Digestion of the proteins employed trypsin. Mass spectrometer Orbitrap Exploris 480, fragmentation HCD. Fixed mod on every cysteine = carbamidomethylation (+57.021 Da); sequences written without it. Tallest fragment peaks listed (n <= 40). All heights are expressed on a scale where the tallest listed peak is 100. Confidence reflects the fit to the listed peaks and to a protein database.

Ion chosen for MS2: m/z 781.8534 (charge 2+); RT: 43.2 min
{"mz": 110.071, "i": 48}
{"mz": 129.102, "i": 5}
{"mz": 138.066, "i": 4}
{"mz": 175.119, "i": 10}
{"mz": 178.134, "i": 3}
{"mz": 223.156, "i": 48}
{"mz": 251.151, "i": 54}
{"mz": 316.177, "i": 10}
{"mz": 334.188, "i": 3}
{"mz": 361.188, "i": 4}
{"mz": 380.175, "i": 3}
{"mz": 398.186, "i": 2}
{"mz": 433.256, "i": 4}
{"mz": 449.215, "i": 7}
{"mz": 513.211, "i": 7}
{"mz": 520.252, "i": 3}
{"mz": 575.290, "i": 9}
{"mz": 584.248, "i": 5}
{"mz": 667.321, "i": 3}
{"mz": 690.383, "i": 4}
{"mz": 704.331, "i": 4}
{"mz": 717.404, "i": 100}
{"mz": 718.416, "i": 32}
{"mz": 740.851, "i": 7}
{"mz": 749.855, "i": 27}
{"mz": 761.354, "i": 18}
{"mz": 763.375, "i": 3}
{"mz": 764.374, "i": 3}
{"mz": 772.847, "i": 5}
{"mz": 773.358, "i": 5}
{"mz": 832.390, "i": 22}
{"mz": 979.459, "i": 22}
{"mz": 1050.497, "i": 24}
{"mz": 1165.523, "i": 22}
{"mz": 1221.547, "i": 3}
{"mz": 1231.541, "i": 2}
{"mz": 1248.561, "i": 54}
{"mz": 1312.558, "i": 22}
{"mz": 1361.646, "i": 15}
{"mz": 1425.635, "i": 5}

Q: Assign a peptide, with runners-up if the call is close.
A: HLM[Oxidation]DAFAGESQANR [very high]

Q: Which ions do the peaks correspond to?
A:
imm. H 110.071
y1 175.119
a2 223.156
b2 251.151
b3-64 334.188
b3-18 380.175
b3 398.186
b4-64 449.215
b4 513.211
b5-64 520.252
y5 575.290
b5 584.248
b6-64 667.321
y6 704.331
prec-64(2+) 749.855
y7 761.354
prec-18(2+) 772.847
y8 832.390
y9 979.459
y10 1050.497
y11 1165.523
y12-64 1248.561
y12 1312.558
y13-64 1361.646
y13 1425.635